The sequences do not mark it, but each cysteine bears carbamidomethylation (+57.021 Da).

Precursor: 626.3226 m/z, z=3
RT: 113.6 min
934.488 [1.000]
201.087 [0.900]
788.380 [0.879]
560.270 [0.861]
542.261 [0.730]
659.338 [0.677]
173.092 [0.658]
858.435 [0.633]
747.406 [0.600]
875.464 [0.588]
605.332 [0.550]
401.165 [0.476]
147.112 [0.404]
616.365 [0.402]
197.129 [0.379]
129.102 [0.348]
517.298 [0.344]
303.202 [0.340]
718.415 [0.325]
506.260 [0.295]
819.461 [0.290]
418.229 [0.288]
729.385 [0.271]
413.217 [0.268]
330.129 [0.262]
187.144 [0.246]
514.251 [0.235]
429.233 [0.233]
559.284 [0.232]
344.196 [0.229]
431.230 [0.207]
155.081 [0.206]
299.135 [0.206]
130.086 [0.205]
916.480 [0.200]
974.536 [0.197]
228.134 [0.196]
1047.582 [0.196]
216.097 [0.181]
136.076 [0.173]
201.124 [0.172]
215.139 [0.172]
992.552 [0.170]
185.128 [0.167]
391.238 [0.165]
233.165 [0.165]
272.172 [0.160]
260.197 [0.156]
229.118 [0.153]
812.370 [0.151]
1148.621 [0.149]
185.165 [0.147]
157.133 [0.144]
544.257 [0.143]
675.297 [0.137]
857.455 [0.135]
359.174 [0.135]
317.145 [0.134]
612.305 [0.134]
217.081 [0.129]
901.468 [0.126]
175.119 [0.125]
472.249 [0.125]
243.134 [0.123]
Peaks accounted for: y1 at 147.11 | y2 at 260.20 | y3 at 391.24 | y4 at 506.26 | y5 at 605.33 | y6 at 718.42 | y7 at 819.46 | y8 at 934.49 | y9 at 1047.58 | y10 at 1148.62 | b2 at 201.09 | b3 at 330.13 | b4 at 401.17 | b5 at 514.25 | y1-H2O at 129.10 | y1-NH3 at 130.09 | y8-H2O at 916.48 | b8-H2O at 812.37 | a2 at 173.09 | internal SQT-H2O at 299.14 | internal SQT at 317.15 | internal DTIV at 429.23
Likeliest peptide: AEEAISQTIDTIVDMIK
Confidence: 99%
Alternative assignments: n/a
Modified residues: none
Monoisotopic mass: 1875.9499 Da
Error: -2.1 ppm
Share of listed intensity explained: 39%
Bonds covered: 14 of 16
Protein's organism: Homo sapiens
Residues whose order the peaks leave open: A1-E2, S6-Q7

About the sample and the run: Species: Homo sapiens. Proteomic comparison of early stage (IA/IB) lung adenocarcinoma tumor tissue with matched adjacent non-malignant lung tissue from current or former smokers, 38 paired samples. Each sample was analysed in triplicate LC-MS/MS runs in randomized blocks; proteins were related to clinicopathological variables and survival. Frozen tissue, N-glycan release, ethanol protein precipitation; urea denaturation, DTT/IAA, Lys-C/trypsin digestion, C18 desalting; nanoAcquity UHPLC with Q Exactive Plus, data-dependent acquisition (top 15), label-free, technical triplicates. Experimental condition: material: lung tissue; clinical group: adjacent non-malignant lung tissue; method: nanoLC-MS/MS, Q Exactive Plus, data-dependent, label-free. Fragmentation was carried out by HCD.